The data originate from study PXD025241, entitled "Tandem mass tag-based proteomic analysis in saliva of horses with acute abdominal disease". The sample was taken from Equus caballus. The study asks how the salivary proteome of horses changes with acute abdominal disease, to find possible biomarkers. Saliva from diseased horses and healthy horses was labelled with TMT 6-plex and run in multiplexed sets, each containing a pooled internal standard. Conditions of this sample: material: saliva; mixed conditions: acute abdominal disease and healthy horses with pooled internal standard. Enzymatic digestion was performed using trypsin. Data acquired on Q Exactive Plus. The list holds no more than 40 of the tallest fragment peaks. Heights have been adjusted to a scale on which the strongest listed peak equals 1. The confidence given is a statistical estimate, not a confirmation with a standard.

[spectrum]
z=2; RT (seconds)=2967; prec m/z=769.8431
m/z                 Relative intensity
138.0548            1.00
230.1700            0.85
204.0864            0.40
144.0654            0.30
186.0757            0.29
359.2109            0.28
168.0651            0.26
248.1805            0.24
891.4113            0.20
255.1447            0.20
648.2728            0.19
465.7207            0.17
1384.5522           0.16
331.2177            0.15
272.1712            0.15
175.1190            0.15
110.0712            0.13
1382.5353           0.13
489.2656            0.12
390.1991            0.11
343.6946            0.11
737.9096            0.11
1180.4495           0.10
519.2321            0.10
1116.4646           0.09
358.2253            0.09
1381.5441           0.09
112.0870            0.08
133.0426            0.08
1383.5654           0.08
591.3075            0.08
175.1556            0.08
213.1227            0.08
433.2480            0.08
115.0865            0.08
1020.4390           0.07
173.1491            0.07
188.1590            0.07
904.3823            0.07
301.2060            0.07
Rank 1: (tmt)-ELC(cam)SGDESC(cam)PR
How sure: 99%
Mods: a TMT 6/10/11-plex tag on the N-terminus, carbamidomethylation on C3 and carbamidomethylation on C9
Elemental formula: C57[13C]4H100N17[15N]O24S2
Monoisotopic mass: 1537.6704 Da
Intensity explained: 36%
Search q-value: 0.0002
Protein: WAP domain-containing protein (LOC102148710, A0A3Q2KWM2)
Position in protein: 123-133
Taxon: Equus caballus
Termini: one end was not made by the enzyme
Labelled peaks: [(175.1190, "y1+"), (272.1712, "y2+"), (519.2321, "y4+"), (648.2728, "y5+"), (1180.4495, "y10+"), (359.2109, "b1+"), (891.4113, "b6+"), (1020.4390, "b7+"), (255.1447, "y2-NH3+"), (331.2177, "a1+"), (112.0870, "immonium R-NH3"), (133.0426, "immonium C(cam)"), (230.1700, "whole tag")]